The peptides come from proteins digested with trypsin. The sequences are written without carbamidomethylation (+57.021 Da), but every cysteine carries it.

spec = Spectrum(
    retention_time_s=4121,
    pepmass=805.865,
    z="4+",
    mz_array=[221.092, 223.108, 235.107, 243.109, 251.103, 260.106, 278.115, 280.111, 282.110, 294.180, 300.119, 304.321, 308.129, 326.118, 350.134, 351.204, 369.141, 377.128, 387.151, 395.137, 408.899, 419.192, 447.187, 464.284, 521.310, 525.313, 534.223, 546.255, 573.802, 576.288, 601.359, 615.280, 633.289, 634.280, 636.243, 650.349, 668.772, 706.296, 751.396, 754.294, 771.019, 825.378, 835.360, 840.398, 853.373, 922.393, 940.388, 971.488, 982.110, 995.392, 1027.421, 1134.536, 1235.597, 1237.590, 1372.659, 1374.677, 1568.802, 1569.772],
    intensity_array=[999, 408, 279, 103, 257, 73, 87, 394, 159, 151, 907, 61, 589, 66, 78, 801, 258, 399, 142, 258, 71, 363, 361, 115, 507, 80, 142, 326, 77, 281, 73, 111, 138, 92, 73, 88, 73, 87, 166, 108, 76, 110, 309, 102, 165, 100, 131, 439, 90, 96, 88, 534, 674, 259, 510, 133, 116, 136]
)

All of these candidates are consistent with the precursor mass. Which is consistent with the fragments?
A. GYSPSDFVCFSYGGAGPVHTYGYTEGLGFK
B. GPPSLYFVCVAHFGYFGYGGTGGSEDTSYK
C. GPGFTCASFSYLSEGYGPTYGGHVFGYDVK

Answer: A (GYSPSDFVCFSYGGAGPVHTYGYTEGLGFK). Matched b and y ions stand at 15 for A, 0 for B and 0 for C.

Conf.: almost certain
Labelled peaks:
y2	294.18
y3	351.20
y4	464.28
y5	521.31
y6	650.35
y7	751.40
y9	971.49
y10	1134.54
y11	1235.60
y12	1372.66
y14	1568.80
b2	221.09
b3	308.13
b7	754.29
b8	853.37
y16-NH3 2+	840.40
b8-H2O	835.36
b9-H2O	995.39
a8	825.38
int. YS-CO	223.11
int. FS	235.11
int. GGAG	243.11
int. YS	251.10
int. VC	260.11
int. YGG	278.12
int. PSD-H2O	282.11
int. PSD	300.12
int. SDF	350.13
int. CFS-H2O	377.13
int. SPSD	387.15
int. CFS	395.14
int. PSDF	447.19
int. PSDFV	546.26
int. PSDFVC	706.30